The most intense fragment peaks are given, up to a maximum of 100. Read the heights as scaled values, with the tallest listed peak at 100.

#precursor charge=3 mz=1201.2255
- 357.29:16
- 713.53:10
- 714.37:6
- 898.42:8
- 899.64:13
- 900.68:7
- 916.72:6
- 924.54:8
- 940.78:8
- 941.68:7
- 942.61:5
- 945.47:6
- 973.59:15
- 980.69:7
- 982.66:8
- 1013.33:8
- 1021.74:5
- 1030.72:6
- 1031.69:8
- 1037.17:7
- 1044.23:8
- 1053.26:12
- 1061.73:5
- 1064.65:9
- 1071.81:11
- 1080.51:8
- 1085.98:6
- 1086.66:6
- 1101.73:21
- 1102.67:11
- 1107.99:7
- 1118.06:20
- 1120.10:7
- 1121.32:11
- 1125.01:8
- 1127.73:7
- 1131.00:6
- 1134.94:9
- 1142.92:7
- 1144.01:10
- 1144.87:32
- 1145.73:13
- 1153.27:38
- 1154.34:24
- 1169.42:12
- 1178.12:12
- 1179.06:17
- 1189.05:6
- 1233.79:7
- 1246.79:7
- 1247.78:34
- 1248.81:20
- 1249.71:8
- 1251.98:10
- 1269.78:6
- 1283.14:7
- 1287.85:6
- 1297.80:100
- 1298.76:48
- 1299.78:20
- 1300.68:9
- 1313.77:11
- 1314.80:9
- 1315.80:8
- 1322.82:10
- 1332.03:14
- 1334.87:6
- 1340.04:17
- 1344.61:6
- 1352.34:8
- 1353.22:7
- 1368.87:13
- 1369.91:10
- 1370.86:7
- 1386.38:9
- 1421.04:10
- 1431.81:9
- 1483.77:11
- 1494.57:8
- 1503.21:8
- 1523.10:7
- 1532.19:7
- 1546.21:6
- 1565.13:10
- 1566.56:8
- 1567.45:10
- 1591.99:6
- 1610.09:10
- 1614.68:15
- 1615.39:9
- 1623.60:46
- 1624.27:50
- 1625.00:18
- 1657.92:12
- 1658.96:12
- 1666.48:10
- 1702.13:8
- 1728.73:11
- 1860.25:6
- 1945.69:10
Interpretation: SLAAMYM(ox)RPPVTC(cam)YTDAC(cam)EAPVAMWDGAIPLK, possible; or SLAAM(ox)YMRPPVTC(cam)YTDAC(cam)EAPVAMWDGAIPLK, unlikely
These differ only in where the modification sits.
Protein: Small ribosomal subunit protein mS29 (Tb06.3A7.780, Q585C2)
Marked peaks, taking the likeliest candidate:
ion	m/z
y7	713.53
y8	899.64
y9	1030.72
y10	1101.73
y12	1297.80
y13	1368.87
y23(2+)	1283.14
y24(2+)	1332.03
y27(2+)	1565.13
b11	1233.79
b12	1334.87
b18(2+)	1053.26
b20(2+)	1153.27
b24(2+)	1352.34
b29(2+)	1623.60
b31(2+)	1728.73
y24-H2O(2+)	1322.82
y3 or y7(2+)	357.29
y20(2+) or y30(3+)	1134.94
y15 or b14	1657.92
y7 M+1	714.37
y8 M+1	900.68
y10 M+1	1102.67
y12 M+1	1298.76
y13 M+1	1369.91

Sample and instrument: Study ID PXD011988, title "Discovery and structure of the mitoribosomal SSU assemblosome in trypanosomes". Organism(s): Trypanosoma brucei brucei TREU927. Digest: trypsin. Run on LTQ Orbitrap Elite. Fragments were measured at unit resolution, so match them within 0.5 m/z.